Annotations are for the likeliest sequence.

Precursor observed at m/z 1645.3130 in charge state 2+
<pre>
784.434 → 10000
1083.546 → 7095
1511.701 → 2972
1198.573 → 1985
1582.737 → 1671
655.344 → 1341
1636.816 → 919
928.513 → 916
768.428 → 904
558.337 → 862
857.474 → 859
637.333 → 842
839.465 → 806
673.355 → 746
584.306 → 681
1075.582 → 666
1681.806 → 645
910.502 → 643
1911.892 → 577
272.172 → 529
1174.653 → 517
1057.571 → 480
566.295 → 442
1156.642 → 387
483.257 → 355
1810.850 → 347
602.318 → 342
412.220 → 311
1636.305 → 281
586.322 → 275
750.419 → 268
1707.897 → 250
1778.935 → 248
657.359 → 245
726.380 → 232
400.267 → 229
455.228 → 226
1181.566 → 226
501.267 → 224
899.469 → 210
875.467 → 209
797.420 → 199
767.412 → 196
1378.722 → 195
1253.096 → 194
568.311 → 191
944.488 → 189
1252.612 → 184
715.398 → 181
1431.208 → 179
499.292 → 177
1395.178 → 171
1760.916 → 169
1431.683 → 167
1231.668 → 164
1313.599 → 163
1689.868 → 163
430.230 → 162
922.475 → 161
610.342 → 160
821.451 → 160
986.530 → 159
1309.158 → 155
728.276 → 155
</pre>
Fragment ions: 272.17 = y2 +PR, 400.27 = y3 +K, 558.34 = y5 +GT, 784.43 = y7 +PE, 899.47 = y8 +D, 1083.55 = y10 +PS, 1198.57 = y11 +D, 1313.60 = y12 +D, 1511.70 = y14 +PT, 1582.74 = y15 +A, 1681.81 = y16 +V, 1810.85 = y17 +E, 1911.89 = y18 +T, 1181.57 = y22²⁺, 1252.61 = y24²⁺ +AA, 1395.18 = y27²⁺ +TAI, 430.23 = b5, 501.27 = b6 +A, 602.32 = b7 +T, 673.36 = b8 +A, 857.47 = b10 +IA, 928.51 = b11 +A, 1075.58 = b12 +F, 1174.65 = b13 +V, 1231.67 = b14 +G, 1707.90 = b18, 1778.94 = b19 +A, 767.41 = y7-NH3, 412.22 = b5-H2O, 483.26 = b6-H2O, 584.31 = b7-H2O, 655.34 = b8-H2O, 768.43 = b9-H2O, 839.47 = b10-H2O, 910.50 = b11-H2O, 1057.57 = b12-H2O, 1156.64 = b13-H2O, 1760.92 = b19-H2O, 1636.31 = prec-H2O²⁺, 1636.82 = prec-NH3²⁺
Interpretation: SLSAAATAIAAFVGFTEVAPTDDPSDPEGTKPR (confidence 99%)
Modified residues: none | Molecular formula: C144H225N37O51 | Precursor error: -1.1 ppm | Precursor neutral mass: 3288.611 Da | Residues the ladder does not order: S1-A5, P20-T21, P24-S25, P27-E28, G29-T30, P32-R33

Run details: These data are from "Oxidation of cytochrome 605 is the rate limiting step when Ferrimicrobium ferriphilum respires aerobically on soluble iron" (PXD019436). Species of origin: Ferrimicrobium acidiphilum DSM 19497. Conditions of this sample: strain: DSM 19497; material: cells. The protein sample was treated with trypsin for digestion. Fragmentation: HCD; instrument: Orbitrap Fusion.